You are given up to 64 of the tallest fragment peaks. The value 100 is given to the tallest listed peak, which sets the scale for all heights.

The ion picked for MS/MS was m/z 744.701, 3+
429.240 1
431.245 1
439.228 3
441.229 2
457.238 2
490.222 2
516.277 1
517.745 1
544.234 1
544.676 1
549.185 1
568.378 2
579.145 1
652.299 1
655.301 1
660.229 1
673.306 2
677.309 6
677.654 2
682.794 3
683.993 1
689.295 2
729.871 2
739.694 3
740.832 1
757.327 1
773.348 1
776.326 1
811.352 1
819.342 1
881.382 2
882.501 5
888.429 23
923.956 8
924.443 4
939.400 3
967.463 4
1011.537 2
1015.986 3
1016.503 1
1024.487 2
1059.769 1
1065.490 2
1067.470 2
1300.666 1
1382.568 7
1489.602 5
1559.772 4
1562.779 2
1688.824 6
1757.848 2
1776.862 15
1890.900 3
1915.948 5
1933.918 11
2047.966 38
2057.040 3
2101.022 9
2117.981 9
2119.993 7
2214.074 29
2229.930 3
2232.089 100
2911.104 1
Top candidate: LANSASETSATTSEGEQPVKPK
Probability: 99%
Also possible: n/a
Modified residues: none
Formula: C92H154N26O38
Source protein: Coupling of ubiquitin conjugation to ER degradation protein 1 (PDIGIT_LOCUS10517, A0A9W4UK22)
Position in protein: 139-160
Organism: Periconia digitata
Neutral mass: 2231.081 Da
Order taken from the database: L1-A2, S9-A10, T11-S13, G15-Q17, P18-K22
Matched peaks: 429.240 -> a5, 439.228 -> b5-H2O, 457.238 -> b5, 568.378 -> y5, 655.301 -> b7-H2O, 673.306 -> b7, 729.871 -> y14++, 757.327 -> b8-NH3, 882.501 -> y8, 888.429 -> y17++, 923.956 -> y18++, 967.463 -> y19++, 1011.537 -> y9, 1015.986 -> y20-NH3++, 1024.487 -> y20++, 1300.666 -> y12, 1559.772 -> y15, 1688.824 -> y16, 1757.848 -> y17-H2O, 1933.918 -> y19, 2047.966 -> y20, 2232.089 -> parent

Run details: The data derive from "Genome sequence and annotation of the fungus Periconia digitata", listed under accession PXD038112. The sample material stems from Periconia digitata. Sample details: strain: Y3 (CNCM I-4278); material: mycelium. Protease used: trypsin. Measured on timsTOF Pro.